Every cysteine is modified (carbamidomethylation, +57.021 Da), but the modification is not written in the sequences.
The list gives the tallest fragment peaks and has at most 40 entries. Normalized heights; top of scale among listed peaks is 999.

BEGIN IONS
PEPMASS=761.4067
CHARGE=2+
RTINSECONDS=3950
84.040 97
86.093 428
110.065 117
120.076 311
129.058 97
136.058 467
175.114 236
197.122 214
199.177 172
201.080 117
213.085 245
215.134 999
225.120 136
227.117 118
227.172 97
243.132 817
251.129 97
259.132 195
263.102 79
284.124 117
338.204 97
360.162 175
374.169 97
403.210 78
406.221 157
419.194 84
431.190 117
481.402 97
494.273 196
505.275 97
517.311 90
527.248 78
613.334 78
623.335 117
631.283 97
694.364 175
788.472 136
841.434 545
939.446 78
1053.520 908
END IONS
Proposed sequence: EILLPDFAEAFTR
ID confidence: 99%
Elemental formula: C71H108N16O21
Calculated monoisotopic mass: 1520.7875 Da
Precursor error: +7.5 ppm
Matched intensity: 64%
Cleavages seen: 7 of 12
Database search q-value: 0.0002
Precursor neutral mass: 1520.799 Da
Order taken from the database: E1-I2, P5-D6, A10-T12
Matched peaks: y1 = 175.114, int(PD) = 213.085, a2 = 215.134, b2-18 = 225.120, b2 = 243.132, y2-17 = 259.132, int(DF) = 263.102, b3-18 = 338.204, int(PDF) = 360.162, y3-17 = 406.221, int(FAEA) = 419.194, int(PDFA) = 431.190, y4 = 494.273, y9^2 = 527.248, y5 = 623.335, int(PDFAEA) = 631.283, y6 = 694.364, y7 = 841.434, y8-17 = 939.446, y9 = 1053.520

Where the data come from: Proteins were subjected to digestion with trypsin.